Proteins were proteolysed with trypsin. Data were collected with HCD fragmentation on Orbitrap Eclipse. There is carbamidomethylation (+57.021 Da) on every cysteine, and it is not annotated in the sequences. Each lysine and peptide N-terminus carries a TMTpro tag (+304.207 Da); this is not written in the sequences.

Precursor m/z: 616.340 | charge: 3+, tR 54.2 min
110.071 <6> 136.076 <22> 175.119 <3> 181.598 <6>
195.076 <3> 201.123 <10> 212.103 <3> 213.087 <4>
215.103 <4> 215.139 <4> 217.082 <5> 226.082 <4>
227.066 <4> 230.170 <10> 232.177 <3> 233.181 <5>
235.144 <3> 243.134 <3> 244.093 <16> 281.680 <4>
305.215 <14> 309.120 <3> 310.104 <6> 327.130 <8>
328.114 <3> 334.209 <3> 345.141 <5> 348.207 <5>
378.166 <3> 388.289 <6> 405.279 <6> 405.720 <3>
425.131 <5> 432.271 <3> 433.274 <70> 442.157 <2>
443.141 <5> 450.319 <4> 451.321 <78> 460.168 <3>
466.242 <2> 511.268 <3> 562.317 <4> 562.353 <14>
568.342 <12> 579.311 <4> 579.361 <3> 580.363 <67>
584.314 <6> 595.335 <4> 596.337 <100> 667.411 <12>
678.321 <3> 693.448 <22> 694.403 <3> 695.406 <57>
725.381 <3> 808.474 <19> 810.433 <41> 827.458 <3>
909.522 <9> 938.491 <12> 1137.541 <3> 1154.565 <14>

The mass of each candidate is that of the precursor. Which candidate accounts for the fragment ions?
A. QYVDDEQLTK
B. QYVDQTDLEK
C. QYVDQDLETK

Answer: B

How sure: confident, 99%
Peak annotations: Y immonium 136.08; internal VD 215.10; internal LE-CO 215.14; internal TD 217.08; internal LE 243.13; internal DQ 244.09; y2-H2O++ 281.68; whole tag 305.22; internal DQT-H2O 327.13; internal DQT 345.14; internal YVD 378.17; a1 405.28; b1 433.27; y1 451.32; internal DQTD 460.17; y2-H2O 562.35; a2 568.34; b2-NH3 579.31; y2 580.36; b2 596.34; a3 667.41; y3 693.45; b3 695.41; y4 808.47; b4 810.43; y5 909.52; b5 938.49; b7-NH3 1137.54; b7 1154.57